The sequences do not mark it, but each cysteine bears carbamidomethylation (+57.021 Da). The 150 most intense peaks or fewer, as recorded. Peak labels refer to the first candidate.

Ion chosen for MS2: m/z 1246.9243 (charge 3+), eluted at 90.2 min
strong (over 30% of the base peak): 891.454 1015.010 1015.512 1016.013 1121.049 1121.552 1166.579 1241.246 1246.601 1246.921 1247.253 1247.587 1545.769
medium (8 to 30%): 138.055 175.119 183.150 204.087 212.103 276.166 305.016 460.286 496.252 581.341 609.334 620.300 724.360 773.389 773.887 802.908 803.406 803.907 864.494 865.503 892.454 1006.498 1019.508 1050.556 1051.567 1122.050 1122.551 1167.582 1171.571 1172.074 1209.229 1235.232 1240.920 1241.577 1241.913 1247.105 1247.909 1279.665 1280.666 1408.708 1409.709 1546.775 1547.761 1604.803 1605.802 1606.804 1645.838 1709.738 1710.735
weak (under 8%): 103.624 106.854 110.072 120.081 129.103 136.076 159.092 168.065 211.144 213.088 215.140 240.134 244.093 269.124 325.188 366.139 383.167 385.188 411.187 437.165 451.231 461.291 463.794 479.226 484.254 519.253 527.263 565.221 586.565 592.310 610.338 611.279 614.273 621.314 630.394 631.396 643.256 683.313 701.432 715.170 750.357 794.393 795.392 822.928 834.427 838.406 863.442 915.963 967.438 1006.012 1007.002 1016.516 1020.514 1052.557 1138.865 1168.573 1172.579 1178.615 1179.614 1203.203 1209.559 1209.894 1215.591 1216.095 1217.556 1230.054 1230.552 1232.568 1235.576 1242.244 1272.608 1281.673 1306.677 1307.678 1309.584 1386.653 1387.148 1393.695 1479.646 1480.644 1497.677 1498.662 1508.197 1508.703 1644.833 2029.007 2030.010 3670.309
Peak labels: y1 = 175.119; y2 = 276.166; y4 = 519.253; y5 = 620.300; y7 = 834.427; y8 = 891.454; y9 = 1019.508; y10 = 1166.579; y11 = 1279.665; y12 = 1408.708; y13 = 1545.769; y13++ = 773.389; y14 = 1644.833; y14++ = 822.928; y15++ = 915.963; y17 = 2029.007; y17++ = 1015.010; y19++ = 1121.049; y20++ = 1171.571; b2 = 211.144; b3 = 325.188; b5 = 496.252; b6 = 609.334; b7 = 724.360; b8 = 838.406; b12 = 1309.584; b16 = 1709.738; b22++ = 1230.054; y17-H2O++ = 1006.012; y17-NH3++ = 1006.498; b5-NH3 = 479.226; b6-NH3 = 592.310; b14-H2O = 1479.646; b14-NH3 = 1480.644; a2 = 183.150; a6 = 581.341; prec-NH3+++ = 1240.920; int(PN) = 212.103; int(PD) = 213.088; int(TL) = 215.140; int(NE) = 244.093; int(PNG) = 269.124; int(PNGN) = 383.167; int(PTW) = 385.188; int(TPDP) = 411.187; int(PTWV) = 484.254; int(HEIF) = 527.263; int(PNGNID) = 611.279; int(PTWVH) = 621.314; int(PTWVHE) = 750.357; imm. H = 110.072; imm. F = 120.081; imm. W = 159.092; b6 iso1 = 610.338; y13++ iso1 = 773.887; y8 iso1 = 892.454; y17-NH3++ iso1 = 1007.002; y17++ iso1 = 1015.512; y17++ iso2 = 1016.013; y17++ iso3 = 1016.516; y9 iso1 = 1020.514; y19++ iso1 = 1121.552; y19++ iso2 = 1122.050; y19++ iso3 = 1122.551; y10 iso1 = 1167.582; y20++ iso1 = 1172.074; y20++ iso2 = 1172.579; b22++ iso1 = 1230.552; prec-NH3+++ iso1 = 1241.246; prec-NH3+++ iso2 = 1241.577; prec-NH3+++ iso3 = 1241.913; y11 iso1 = 1280.666; y11 iso2 = 1281.673; y12 iso1 = 1409.709; y13 iso1 = 1546.775; y14 iso1 = 1645.838; b16 iso1 = 1710.735; y17 iso1 = 2030.010
Best hit: LPNGNIDNENNNSTPDPTWVHEIFQGTLTNETR isolated at M+1 (prob. 80%); alternatively LPNGNIDNENNN[+0.9840]STPDPTWVHEIFQGTLTNETR (prob. 5%)
From protein: Ubiquitin carboxyl-terminal hydrolase 12 (USP12, O75317)
Organism: Homo sapiens
Neutral mass: 3737.751 Da (M+1 peak)

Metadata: The material is from Homo sapiens. Proteins were proteolysed with trypsin. Fragmentation technique: HCD.